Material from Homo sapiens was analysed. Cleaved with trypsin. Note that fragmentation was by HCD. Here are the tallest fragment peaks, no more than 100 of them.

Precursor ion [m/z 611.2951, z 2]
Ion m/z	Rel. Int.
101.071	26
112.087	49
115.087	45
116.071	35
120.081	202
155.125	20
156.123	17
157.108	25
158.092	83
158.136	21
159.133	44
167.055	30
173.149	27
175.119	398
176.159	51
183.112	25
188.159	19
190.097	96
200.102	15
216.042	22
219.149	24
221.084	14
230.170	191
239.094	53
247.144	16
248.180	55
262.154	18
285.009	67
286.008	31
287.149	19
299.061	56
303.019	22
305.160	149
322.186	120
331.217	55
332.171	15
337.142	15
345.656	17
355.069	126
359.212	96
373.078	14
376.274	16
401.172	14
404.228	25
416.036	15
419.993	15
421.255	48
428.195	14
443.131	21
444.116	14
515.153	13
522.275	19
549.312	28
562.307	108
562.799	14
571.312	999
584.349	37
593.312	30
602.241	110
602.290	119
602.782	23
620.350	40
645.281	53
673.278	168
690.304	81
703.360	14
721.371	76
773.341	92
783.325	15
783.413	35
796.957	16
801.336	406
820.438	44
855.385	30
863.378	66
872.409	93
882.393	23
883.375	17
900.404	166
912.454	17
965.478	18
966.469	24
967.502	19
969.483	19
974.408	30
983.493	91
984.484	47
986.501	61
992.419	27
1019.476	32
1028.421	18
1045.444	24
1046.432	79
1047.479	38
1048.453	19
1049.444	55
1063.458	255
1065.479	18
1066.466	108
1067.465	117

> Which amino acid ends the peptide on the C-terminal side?
The residue is arginine (R).

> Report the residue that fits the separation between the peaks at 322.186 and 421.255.
The gap equals 99.069 and corresponds to valine (V), which has a residue mass of 99.068.

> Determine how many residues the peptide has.
Residue count: 7.

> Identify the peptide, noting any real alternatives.
(tmt)-EY(ph)AQVFR 0.99

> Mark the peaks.
101.071 = Q immonium, 112.087 = R-NH3 immonium, 120.081 = F immonium, 157.108 = y1-H2O, 158.092 = y1-NH3, 175.119 = y1, 216.042 = Y(ph) immonium, 230.170 = intact tag, 305.160 = y2-NH3, 322.186 = y2, 331.217 = a1, 359.212 = b1, 404.228 = y3-NH3, 421.255 = y3, 443.131 = internal-Y(ph)AQ, 549.312 = y4, 562.307 = precursor-H3PO4^2, 602.241 = b2, 602.290 = precursor-H2O^2, 602.782 = precursor-NH3^2, 620.350 = y5, 645.281 = a3, 673.278 = b3, 773.341 = a4, 783.325 = b4-H2O, 801.336 = b4, 863.378 = y6, 872.409 = a5, 882.393 = b5-H2O, 883.375 = b5-NH3, 900.404 = b5, 1019.476 = a6, 1047.479 = b6

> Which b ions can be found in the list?
b1, b2, b3, b4, b5 and b6.

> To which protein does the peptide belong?
Catenin alpha-1 (CTNNA1, P35221), residues 418 to 424; it is shared, with other genes numbering 1.